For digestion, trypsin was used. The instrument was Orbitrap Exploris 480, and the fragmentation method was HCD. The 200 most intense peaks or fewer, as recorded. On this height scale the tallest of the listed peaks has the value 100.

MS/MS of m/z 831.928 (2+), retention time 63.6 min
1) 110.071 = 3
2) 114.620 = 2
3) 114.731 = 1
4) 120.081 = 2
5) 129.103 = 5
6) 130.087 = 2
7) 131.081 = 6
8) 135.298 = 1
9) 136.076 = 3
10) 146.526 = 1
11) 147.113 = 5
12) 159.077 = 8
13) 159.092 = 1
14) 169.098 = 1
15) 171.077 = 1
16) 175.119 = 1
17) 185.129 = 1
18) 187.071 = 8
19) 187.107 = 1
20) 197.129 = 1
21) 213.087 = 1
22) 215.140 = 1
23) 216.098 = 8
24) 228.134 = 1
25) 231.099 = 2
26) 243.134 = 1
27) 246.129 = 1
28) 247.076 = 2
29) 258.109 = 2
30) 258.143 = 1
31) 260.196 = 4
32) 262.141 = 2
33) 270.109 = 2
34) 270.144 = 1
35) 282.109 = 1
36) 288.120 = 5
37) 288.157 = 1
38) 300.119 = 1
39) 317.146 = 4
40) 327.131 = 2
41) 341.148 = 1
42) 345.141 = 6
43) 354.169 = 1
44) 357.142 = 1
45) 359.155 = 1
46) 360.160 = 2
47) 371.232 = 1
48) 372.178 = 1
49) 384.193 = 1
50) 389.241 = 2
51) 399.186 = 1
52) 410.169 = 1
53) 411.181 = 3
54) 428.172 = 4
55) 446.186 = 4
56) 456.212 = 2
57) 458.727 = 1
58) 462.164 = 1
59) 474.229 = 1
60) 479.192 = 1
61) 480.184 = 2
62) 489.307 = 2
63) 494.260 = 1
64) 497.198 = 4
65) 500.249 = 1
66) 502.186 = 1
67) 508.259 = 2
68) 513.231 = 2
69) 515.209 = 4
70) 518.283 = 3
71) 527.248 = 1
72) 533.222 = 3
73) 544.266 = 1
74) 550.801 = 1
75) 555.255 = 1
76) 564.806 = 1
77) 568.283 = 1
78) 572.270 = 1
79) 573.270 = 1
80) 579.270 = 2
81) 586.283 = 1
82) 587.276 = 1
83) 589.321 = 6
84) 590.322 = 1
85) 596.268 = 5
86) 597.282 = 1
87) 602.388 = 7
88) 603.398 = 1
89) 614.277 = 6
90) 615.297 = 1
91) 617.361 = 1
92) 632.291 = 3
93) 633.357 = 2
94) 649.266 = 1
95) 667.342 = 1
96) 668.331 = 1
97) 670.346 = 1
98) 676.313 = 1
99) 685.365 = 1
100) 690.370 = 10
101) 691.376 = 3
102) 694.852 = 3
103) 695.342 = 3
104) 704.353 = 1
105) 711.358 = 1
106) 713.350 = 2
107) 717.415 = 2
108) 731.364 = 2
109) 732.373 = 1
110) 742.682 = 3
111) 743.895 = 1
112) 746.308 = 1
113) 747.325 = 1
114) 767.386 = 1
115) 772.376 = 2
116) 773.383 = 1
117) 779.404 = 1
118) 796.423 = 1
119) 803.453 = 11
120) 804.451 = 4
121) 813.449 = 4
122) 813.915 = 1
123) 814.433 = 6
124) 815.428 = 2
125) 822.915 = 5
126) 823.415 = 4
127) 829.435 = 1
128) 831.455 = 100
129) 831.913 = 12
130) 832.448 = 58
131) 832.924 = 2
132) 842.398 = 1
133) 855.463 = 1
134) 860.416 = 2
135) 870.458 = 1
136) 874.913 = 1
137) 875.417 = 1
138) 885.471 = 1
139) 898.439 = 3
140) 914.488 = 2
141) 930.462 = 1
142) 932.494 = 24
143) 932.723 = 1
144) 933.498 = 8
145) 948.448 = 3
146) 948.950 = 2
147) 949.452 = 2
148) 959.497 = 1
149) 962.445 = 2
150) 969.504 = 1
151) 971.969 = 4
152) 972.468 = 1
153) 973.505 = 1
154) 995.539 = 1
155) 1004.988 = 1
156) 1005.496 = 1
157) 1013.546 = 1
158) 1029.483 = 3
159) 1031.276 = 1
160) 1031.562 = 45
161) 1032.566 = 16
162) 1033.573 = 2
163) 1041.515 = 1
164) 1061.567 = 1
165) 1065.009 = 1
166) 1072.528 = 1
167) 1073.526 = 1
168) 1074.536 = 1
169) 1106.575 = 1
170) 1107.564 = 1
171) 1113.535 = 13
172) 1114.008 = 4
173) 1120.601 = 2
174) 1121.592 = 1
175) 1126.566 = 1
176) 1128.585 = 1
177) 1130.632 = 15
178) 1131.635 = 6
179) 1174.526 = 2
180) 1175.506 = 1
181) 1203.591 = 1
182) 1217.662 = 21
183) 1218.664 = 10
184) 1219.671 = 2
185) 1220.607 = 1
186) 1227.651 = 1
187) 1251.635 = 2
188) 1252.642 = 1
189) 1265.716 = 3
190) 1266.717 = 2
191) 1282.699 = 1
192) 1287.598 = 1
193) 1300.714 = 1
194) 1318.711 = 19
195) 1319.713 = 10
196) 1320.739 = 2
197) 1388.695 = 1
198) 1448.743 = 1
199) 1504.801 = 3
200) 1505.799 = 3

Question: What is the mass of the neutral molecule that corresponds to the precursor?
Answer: The m/z less the proton mass (1.00728), all multiplied by 2, is 1661.841 Da.

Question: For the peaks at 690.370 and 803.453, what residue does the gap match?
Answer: Observed 113.083, residue mass 113.084, matched to leucine or isoleucine (L/I).

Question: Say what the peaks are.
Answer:
ion	m/z
y1 +K	147.113
y2 +L	260.196
y3 +E	389.241
y4 +E	518.283
y5 +A	589.321
y6 +T	690.370
y7 +L	803.453
y8 +E	932.494
y9 +V	1031.562
y10 +V	1130.632
y11 +S	1217.662
y12 +T	1318.711
b2 +SA	159.077
b3 +G	216.098
b4 +E	345.141
b5 +T	446.186
b6 +S	533.222
b7 +V	632.291
b8 +V	731.364
b11 +ELT	1074.536
y1-H2O	129.103
y1-NH3	130.087
y3-H2O	371.232
y8-H2O	914.488
y9-H2O	1013.546
y12-H2O	1300.714
y14-H2O^2+	743.895
y15-H2O^2+	779.404
b4-H2O	327.131
b6-H2O	515.209
b7-H2O	614.277
b8-H2O	713.350
b9-H2O	842.398
a2	131.081
a4	317.146
parent-H2O^2+	822.915
int. SV-H2O	169.098
int. GE	187.071
int. SV	187.107
int. LT-H2O	197.129
int. ET-H2O	213.087
int. LT	215.140
int. ET	231.099
int. EL	243.134
int. AGE	258.109
int. GET-H2O	270.109
int. TSV-H2O	270.144
int. GET	288.120
int. TSV	288.157
int. EEL-H2O	354.169
int. AGET	359.155
int. EEL	372.178
y5 isotope	590.322
y6 isotope	691.376
b8 isotope	732.373
y7 isotope	804.451
parent-H2O^2+ isotope	823.415
y8 isotope	933.498
y9 isotope	1032.566
y9 2nd isotope	1033.573
y10 isotope	1131.635
y11 isotope	1218.664
y11 2nd isotope	1219.671
y12 isotope	1319.713

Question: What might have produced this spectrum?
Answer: SAGETSVVELTAEELK, 0.99

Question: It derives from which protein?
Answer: Mitochondrial 10-formyltetrahydrofolate dehydrogenase (Aldh1l2, Q8K009), residues 328 to 343.

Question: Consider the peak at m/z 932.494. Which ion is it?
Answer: Ion: y8. m/z: 932.494. Corresponds to the last 8 residues (ELTAEELK), charge 1+.

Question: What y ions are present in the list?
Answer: y1, y2, y3, y4, y5, y6, y7, y8, y9, y10, y11 and y12.